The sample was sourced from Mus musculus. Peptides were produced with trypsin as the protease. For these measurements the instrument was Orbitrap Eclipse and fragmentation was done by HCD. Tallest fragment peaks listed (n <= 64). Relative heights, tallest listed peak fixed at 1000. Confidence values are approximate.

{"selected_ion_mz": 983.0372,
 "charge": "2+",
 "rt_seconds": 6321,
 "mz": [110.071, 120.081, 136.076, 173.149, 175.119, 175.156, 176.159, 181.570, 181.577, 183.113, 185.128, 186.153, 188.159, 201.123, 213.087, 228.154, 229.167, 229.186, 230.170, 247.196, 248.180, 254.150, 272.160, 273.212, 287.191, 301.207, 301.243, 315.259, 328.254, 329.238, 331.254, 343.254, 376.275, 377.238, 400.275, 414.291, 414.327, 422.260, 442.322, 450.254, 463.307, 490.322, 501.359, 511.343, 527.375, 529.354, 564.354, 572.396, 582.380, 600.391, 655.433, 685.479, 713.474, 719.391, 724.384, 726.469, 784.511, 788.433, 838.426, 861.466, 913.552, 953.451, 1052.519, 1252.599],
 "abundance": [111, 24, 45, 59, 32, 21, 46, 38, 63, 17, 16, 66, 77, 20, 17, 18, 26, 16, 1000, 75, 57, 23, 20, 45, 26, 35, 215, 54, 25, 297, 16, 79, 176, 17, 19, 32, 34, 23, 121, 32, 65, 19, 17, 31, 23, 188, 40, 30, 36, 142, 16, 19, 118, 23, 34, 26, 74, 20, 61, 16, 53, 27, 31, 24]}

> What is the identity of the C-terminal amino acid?
Lysine, K.

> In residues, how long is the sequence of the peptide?
The peptide has 14 residues.

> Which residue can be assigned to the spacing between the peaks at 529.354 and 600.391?
The two peaks differ by 71.037; this matches alanine (A), residue mass 71.037.

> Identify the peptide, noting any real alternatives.
(tmt)-VISALAEVDNC(cam)TSK(tmt)
How sure: 0.99

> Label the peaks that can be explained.
376.275 → y1
463.307 → y2
564.354 → y3
724.384 → y4
838.426 → y5
953.451 → y6
1052.519 → y7
1252.599 → y9
329.238 → b1
442.322 → b2
529.354 → b3
600.391 → b4
713.474 → b5
784.511 → b6
913.552 → b7
511.343 → b3-H2O
582.380 → b4-H2O
301.243 → a1
414.327 → a2
501.359 → a3
572.396 → a4
685.479 → a5
183.113 → internal IS-H2O
185.128 → internal AL
201.123 → internal IS
254.150 → internal ISA-H2O
272.160 → internal ISA
230.170 → intact tag

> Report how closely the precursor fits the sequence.
The calculated value is m/z 983.0400, and the resulting error is -2.8 ppm.